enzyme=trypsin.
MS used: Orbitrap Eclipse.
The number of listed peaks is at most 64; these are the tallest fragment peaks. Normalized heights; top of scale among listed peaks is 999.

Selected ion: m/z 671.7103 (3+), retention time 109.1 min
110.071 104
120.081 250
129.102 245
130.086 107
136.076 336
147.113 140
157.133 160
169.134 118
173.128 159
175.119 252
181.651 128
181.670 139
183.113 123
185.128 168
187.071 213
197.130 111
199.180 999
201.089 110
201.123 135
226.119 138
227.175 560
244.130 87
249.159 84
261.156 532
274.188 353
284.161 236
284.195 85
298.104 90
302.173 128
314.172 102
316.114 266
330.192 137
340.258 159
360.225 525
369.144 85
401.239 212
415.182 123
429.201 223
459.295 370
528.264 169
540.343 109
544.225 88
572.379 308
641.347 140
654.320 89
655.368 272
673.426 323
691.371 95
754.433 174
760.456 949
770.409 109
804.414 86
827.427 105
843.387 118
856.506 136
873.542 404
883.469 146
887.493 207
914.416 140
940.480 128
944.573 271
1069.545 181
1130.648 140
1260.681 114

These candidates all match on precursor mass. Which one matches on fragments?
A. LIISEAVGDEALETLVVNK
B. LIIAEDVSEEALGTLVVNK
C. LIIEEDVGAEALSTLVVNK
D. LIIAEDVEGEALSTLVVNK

Candidate D.

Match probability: 0.99
Identified fragments:
129.102 → y1-18
130.086 → y1-17
147.113 → y1
157.133 → int(IA-28)
173.128 → int(LS-28)
183.113 → int(LS-18)
185.128 → int(IA)
187.071 → int(EG)
199.180 → a2
201.089 → int(AE)
201.123 → int(LS)
227.175 → b2
244.130 → y2-17
261.156 → y2
284.161 → int(LST-18)
298.104 → int(AED-18)
302.173 → int(LST)
314.172 → int(IAE)
316.114 → int(AED)
340.258 → b3
360.225 → y3
401.239 → int(STLV)
415.182 → int(AEDV)
429.201 → int(IAED)
459.295 → y4
540.343 → b5
572.379 → y5
655.368 → b6
673.426 → y6
754.433 → b7
760.456 → y7
856.506 → y8-17
873.542 → y8
883.469 → b8
944.573 → y9
1069.545 → b10
1130.648 → y11